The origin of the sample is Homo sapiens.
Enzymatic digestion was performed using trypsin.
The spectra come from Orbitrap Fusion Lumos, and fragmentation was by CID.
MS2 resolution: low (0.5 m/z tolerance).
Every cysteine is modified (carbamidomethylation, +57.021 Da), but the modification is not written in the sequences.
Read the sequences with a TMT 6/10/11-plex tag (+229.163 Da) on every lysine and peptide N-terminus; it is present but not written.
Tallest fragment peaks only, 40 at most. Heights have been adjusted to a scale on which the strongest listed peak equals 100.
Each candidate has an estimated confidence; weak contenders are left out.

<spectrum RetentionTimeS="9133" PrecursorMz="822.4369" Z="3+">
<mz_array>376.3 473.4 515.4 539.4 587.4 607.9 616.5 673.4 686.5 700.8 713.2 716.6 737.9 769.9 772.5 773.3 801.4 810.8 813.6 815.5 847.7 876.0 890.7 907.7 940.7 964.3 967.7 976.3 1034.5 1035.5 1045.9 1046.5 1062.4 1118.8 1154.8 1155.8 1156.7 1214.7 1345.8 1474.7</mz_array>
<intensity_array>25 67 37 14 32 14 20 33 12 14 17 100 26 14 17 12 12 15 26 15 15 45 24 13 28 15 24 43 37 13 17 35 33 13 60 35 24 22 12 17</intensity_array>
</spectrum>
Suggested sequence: IGDQEFDSLPALLEFYK with a sodium ion in place of a proton (+21.982 Da) (unlocalised)
Probability correct: 90%
Taxon: Homo sapiens
Ions assigned: y1 = 376.3, y2 = 539.4, y3 = 686.5, y8^2 = 616.5, y10^2 = 716.6, y12^2 = 847.7, y14^2 = 976.3, y16^2 = 1062.4, b3 = 515.4, b5 = 772.5, b7 = 1034.5, b14^2 = 890.7, b15^2 = 964.3, b16^2 = 1045.9, y8-17 = 1214.7, b7 M+1 = 1035.5